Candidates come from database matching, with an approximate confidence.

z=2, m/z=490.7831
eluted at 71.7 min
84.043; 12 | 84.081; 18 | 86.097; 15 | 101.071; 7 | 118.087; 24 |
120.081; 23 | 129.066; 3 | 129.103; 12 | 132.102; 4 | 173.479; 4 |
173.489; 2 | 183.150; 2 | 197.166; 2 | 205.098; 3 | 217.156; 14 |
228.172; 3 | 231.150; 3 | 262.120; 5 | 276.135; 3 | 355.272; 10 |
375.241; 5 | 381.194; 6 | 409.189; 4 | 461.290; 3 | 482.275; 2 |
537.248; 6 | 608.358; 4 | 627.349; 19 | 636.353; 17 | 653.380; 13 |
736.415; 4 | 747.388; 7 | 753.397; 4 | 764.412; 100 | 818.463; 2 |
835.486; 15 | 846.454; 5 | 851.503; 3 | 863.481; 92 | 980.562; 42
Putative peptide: KVFGGFQVV, 99%
Modified residues: none
Elemental formula: C48H73N11O11
Monoisotopic mass: 979.5491 Da
Share of listed intensity explained: 79%
Backbone bonds with an ion: 5 of 8
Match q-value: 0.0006
Protein match: Transcription factor HES-1 (HES1, Q14469)
Location: 214-222
Taxon: Homo sapiens
Precursor neutral mass: 979.552 Da
Peak annotations:
immonium Q-NH3 84.043
immonium K-NH3 84.081
immonium Q 101.071
y1 118.087
immonium F 120.081
internal FG 205.098
y2 217.156
b2 228.172
internal FGG 262.120
internal FQ 276.135
b3 375.241
internal FGGF 409.189
precursor-NH3²⁺ 482.275
a6 608.358
b6 636.353
a7 736.415
b7-NH3 747.388
y7 753.397
b7 764.412
a8 835.486
b8-NH3 846.454
b8 863.481
precursor 980.562

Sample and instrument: Origin (species): Homo sapiens. Sample conditions: run type: fraction series; strain: SK-N-MC expressing HLA-A*02:01; material: cells; health: Ewing sarcoma; treatment: untreated; extract: HLA class I peptides (bb7.2 immunoprecipitation); fraction: 6. The peptides were measured without protease digestion. Mass spectrometer: Orbitrap Fusion.